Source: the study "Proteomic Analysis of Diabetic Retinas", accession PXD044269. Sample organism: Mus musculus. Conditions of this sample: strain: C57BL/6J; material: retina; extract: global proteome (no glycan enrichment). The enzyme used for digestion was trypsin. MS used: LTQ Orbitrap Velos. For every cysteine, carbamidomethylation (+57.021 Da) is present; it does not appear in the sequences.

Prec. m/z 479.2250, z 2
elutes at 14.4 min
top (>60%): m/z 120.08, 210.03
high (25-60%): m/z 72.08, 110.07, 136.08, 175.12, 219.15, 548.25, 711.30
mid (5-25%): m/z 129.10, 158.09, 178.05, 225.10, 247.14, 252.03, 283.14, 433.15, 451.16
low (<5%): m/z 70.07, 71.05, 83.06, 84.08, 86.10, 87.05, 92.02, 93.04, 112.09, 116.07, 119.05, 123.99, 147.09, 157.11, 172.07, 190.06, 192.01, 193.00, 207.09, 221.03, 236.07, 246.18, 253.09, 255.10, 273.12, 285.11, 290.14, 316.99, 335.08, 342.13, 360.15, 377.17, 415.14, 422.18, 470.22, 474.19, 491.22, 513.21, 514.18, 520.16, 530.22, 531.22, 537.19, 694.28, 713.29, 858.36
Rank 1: VFYGNSDR [almost certain, 99%]
Modified residues: none
Molecular formula: C42H60N12O14
Calculated monoisotopic mass: 956.4352 Da
Mass error: +0.3 ppm
Explained intensity: 60%
Protein match: Retinoschisin (Rs1, Q9Z1L4)
Protein's organism: Mus musculus
Order taken from the database: N5-S6
Peak assignments: immonium V = 72.08, immonium R-NH3 = 112.09, immonium F = 120.08, immonium Y = 136.08, y1-H2O = 157.11, y1-NH3 = 158.09, int GN = 172.07, y1 = 175.12, a2 = 219.15, b2 = 247.14, y2-NH3 = 273.12, y2 = 290.14, y3-NH3 = 360.15, precursor-H2O²⁺ = 470.22, y4-NH3 = 474.19, y4 = 491.22, y5-H2O = 530.22, y5-NH3 = 531.22, y5 = 548.25, y6-NH3 = 694.28, y6 = 711.30, y7 = 858.36